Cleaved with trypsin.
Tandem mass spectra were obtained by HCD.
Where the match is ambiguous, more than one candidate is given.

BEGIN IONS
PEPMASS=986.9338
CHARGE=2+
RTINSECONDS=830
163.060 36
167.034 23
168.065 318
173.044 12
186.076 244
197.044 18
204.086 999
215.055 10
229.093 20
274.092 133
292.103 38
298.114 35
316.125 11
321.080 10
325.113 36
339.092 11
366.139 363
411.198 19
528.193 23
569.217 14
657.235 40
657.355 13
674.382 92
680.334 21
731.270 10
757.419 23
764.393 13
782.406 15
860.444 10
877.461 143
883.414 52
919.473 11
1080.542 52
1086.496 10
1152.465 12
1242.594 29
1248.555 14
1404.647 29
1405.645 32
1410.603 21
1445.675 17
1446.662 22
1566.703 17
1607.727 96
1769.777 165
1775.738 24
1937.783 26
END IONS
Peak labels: -
Interpretation: no peptide assigned